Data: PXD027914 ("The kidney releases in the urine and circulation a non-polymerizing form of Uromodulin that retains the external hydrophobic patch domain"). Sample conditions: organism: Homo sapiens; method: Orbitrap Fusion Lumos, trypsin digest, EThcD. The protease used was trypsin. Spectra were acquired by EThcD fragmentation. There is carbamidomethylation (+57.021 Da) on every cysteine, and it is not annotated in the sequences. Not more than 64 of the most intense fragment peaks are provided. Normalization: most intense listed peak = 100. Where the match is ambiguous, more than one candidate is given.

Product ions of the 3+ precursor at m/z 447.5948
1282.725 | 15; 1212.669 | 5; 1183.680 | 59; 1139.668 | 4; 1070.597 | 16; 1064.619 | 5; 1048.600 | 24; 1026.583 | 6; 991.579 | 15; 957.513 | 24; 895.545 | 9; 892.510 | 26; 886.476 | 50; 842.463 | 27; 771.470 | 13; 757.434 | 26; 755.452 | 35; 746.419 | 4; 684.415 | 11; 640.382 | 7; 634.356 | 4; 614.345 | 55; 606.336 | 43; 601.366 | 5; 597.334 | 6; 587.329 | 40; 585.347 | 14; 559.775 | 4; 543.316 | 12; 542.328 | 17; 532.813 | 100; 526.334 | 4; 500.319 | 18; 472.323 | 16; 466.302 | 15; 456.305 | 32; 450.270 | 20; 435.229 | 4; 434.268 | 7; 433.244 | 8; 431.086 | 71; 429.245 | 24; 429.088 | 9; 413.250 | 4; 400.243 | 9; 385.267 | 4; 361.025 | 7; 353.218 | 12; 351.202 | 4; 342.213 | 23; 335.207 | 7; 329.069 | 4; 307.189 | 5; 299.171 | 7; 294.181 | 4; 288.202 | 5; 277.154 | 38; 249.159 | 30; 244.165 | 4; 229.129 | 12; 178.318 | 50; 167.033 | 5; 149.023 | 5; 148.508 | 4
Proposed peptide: IYGVHAVEALLR (0.99)
Modified residues: none | Formula: C62H101N17O16 | Intensity explained: 64% | Cleavages seen: 11 of 11 | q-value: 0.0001 | Neutral mass: 1339.763 Da
Labelled peaks:
249.159 → a2
277.154 → b2
288.202 → y2
294.181 → c2
351.202 → c3
385.267 → z3
433.244 → b4
435.229 → b8(2+)
450.270 → c4
456.305 → z4
472.323 → y4
532.813 → y10(2+)
585.347 → z5
587.329 → c5
601.366 → y5
606.336 → z11(2+)
614.345 → y11(2+)
684.415 → z6
755.452 → z7
757.434 → c7
771.470 → y7
886.476 → c8
892.510 → z8
957.513 → c9
991.579 → z9
1048.600 → z10
1064.619 → y10
1070.597 → c10
1183.680 → c11
1212.669 → z11+H